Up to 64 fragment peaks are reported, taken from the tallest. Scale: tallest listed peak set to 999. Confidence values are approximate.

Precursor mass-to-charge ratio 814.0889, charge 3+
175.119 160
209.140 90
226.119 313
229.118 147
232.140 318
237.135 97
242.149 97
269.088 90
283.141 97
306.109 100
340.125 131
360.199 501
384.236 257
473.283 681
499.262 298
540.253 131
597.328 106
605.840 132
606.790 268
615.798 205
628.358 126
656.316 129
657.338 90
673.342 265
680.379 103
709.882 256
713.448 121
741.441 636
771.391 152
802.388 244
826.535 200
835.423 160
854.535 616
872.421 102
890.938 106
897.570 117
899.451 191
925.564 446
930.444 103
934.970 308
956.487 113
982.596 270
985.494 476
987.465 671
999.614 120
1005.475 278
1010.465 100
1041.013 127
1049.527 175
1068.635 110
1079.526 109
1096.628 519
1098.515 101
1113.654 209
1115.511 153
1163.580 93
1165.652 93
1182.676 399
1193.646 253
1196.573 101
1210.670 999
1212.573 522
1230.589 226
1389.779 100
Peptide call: NLRPFLIAGNNPQGQEW[Dioxidation]LQGR
Probability: 0.85
Modified residues: dioxidation on W17; Molecular formula: C107H166N34O32; Mass error: +1.7 ppm; Matched intensity: 61%; Bond coverage: 11 of 20; Observed mass: 2439.245 Da; Residues the ladder does not order: N1-R3, P4-F5, I7-A8, G9-N10, P12-Q13, G14-W17
Annotated peaks:
| m/z | ion |
|---|---|
| 175.119 | y1 |
| 226.119 | internal PQ |
| 232.140 | y2 |
| 242.149 | internal LQ |
| 283.141 | internal PQG |
| 360.199 | y3 |
| 384.236 | b3 |
| 473.283 | y4 |
| 597.328 | b11-NH3^2+ |
| 605.840 | b11^2+ |
| 606.790 | y10-H2O^2+ |
| 615.798 | y10^2+ |
| 628.358 | b5 |
| 709.882 | b13-NH3^2+ |
| 713.448 | a6 |
| 741.441 | b6 |
| 802.388 | y6-H2O |
| 897.570 | a8 |
| 925.564 | b8 |
| 930.444 | y7-H2O |
| 987.465 | y8-H2O |
| 1005.475 | y8 |
| 1068.635 | a10 |
| 1096.628 | b10 |
| 1182.676 | a11 |
| 1193.646 | b11-NH3 |
| 1210.670 | b11 |
| 1212.573 | y10-H2O |
| 1230.589 | y10 |

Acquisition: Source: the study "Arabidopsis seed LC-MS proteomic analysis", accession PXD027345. Species sampled: Arabidopsis thaliana. Sample conditions: strain: Columbia-0; material: germinating seeds; genotype: wild type; extract: total protein, chloroform/methanol precipitation, tryptic digest. The peptides come from proteins digested with trypsin. Acquired on Q Exactive HF with HCD.